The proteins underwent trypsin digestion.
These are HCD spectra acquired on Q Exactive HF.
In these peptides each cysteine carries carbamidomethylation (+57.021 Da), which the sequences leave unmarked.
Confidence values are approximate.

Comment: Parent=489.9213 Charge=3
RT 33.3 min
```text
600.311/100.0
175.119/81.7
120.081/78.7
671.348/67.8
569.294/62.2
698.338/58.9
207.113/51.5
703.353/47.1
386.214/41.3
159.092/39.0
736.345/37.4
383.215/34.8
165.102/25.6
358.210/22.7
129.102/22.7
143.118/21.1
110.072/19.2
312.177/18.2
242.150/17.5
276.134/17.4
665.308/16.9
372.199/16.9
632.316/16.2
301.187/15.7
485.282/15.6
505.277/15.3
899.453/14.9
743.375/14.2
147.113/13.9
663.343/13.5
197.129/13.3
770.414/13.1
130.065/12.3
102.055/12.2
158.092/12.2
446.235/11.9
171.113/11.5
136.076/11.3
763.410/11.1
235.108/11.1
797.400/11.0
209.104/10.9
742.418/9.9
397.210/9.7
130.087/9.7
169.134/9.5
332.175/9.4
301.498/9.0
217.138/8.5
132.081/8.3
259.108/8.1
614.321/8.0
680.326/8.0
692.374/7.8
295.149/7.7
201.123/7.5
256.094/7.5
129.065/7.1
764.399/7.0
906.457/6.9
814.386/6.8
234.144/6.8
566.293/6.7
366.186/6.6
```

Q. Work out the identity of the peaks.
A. 102.055 E immonium, 110.072 H immonium, 143.118 int GI-CO, 158.092 b3²⁺, 159.092 W immonium, 171.113 int GI, 175.119 y1, 209.104 int AH, 295.149 y2-NH3, 312.177 y2, 366.186 y3-NH3, 372.199 b4, 383.215 y3, 485.282 b5, 569.294 y4, 600.311 b6, 671.348 b7, 680.326 y5-H2O, 698.338 y5, 742.418 a8, 770.414 b8, 797.400 y6, 899.453 b9

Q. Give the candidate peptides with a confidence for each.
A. RGTGIDAVEWAHR
Assignment confidence: 0.99
Likely interfering peptide: AGIACFGPGK/2 at m/z 489.25, with 129.065 b2, 147.113 y1, 242.150 b3, 301.187 y3, 358.210 y4, 505.277 y5, 665.308 y6, 736.345 y7